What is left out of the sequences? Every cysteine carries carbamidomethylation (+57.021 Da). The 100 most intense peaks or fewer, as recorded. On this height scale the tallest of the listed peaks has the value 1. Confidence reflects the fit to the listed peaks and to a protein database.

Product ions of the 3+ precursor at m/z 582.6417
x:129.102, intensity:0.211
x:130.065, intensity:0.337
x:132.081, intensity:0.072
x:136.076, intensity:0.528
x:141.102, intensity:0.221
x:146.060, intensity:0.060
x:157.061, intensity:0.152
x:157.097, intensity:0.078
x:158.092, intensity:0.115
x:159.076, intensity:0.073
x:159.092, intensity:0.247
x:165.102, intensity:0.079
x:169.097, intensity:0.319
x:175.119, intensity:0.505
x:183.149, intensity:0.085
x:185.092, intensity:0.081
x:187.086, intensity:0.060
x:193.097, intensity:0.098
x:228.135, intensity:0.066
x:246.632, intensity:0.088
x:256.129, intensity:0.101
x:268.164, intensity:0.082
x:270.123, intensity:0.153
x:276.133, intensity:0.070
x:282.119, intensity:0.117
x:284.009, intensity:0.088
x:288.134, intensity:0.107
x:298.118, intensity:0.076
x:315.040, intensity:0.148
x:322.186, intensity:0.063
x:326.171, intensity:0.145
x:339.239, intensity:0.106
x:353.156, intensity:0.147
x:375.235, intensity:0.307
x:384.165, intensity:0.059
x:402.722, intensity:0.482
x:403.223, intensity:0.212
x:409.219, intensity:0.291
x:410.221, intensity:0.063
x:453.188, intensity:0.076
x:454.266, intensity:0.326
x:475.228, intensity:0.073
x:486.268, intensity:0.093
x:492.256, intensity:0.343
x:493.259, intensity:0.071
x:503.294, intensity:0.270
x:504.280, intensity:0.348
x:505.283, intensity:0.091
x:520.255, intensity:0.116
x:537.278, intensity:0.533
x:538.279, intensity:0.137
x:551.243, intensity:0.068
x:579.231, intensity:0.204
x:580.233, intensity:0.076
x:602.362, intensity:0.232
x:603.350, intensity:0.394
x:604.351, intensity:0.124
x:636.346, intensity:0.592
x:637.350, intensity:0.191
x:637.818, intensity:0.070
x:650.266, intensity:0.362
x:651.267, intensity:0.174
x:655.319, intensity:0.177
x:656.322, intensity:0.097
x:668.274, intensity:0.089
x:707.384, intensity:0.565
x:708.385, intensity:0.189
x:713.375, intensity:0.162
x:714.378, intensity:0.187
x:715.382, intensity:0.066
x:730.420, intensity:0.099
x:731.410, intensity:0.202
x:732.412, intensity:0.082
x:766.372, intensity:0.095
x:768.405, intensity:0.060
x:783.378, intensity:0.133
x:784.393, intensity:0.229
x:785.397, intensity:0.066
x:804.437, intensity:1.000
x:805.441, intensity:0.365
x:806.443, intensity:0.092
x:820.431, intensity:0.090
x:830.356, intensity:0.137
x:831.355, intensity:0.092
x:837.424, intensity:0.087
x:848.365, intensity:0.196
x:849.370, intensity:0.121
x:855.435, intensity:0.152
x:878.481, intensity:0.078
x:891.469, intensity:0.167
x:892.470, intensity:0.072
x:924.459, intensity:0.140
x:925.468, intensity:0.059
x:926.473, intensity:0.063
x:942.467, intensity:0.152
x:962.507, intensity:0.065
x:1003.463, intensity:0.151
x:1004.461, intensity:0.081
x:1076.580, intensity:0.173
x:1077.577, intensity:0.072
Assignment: KPIDW(+15.99)GAASPAVQSFR, probability 70%
Neutral mass: 1744.903 Da
Ions assigned: 141.102 int. PA-CO | 157.097 int. SP-CO | 158.092 y1-NH3 | 159.076 int. AS | 159.092 imm(W) | 169.097 int. PA | 175.119 y1 | 185.092 int. SP | 228.135 int. VQ | 256.129 int. ASP | 268.164 int. PAV | 322.186 y2 | 326.171 int. PID | 339.239 b3 | 402.722 y7++ | 403.223 y7++ iso1 | 409.219 y3 | 410.221 y3 iso1 | 454.266 b4 | 537.278 y4 | 538.279 y4 iso1 | 636.346 y5 | 637.350 y5 iso1 | 637.818 y12-H2O++ | 707.384 y6 | 708.385 y6 iso1 | 784.393 b7 | 785.397 b7 iso1 | 804.437 y7 | 805.441 y7 iso1 | 806.443 y7 iso2 | 837.424 b8-H2O | 855.435 b8 | 891.469 y8 | 892.470 y8 iso1 | 924.459 b9-H2O | 925.468 b9-H2O iso1 | 926.473 b9-H2O iso2 | 942.467 b9 | 962.507 y9

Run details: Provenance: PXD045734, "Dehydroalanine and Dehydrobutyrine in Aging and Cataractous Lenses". Sample from Homo sapiens. The sample: material: lens fiber cells; extract: urea-insoluble fraction; lens region: inner nucleus. The digesting enzyme was trypsin. The mass spectrometer used was Q Exactive, with HCD as the fragmentation method.